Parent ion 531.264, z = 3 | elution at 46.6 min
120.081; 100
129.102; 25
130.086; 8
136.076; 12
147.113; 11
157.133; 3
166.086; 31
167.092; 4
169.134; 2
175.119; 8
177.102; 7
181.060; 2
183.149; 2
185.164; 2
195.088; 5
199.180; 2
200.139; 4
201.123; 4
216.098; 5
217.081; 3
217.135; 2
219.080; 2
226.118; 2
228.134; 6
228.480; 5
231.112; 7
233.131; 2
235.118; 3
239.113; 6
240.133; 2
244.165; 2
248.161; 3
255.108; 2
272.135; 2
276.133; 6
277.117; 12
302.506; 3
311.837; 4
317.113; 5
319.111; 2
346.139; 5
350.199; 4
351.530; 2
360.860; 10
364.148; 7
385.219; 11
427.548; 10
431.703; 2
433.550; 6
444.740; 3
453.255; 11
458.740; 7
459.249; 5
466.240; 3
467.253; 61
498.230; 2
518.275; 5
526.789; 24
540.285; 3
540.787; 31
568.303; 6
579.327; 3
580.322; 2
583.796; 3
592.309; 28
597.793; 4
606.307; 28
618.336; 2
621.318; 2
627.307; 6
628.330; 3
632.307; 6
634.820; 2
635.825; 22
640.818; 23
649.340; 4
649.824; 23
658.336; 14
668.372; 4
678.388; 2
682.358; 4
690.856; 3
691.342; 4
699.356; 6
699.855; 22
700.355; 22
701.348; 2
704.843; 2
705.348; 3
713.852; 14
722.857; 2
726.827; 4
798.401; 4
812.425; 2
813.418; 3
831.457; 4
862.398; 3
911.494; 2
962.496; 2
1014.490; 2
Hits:
1) RLDSARPHFMSQF - 0.98
Modifications: none
Chemical formula: C70H106N22O19S
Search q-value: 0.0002
Protein: Methionine aminopeptidase 1 (METAP1, P53582)
Protein positions: 374-386
Taxon: Homo sapiens
Precursor neutral mass: 1590.770 Da
Order taken from the database: R1-D3, S4-R6, P7-H8
Explained peaks:
  166.086 y1
  385.219 b3
  350.199 b6^2
  467.253 b8^2
  540.787 b9^2
  606.307 b10^2
  649.824 b11^2
  713.852 b12^2
  276.133 y2-H2O
  277.117 y2-NH3
  364.148 y3-NH3
  682.358 b6-NH3
  458.740 b8-NH3^2
  597.793 b10-NH3^2
  640.818 b11-H2O^2
  704.843 b12-H2O^2
  216.098 SQ internal
  219.080 MS internal
  235.118 PH internal
  120.081 imm(F)
  705.348 b12-H2O^2+i

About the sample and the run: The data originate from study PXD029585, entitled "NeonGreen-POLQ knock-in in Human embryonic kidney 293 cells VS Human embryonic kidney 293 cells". In terms of species, the sample is from Homo sapiens. Sample conditions: strain: HEK-293T; material: nuclear extract; extract: mNeonGreen-Trap immunoprecipitation. The sample was digested using trypsin. Spectra from Orbitrap Exploris 480, fragmentation method HCD.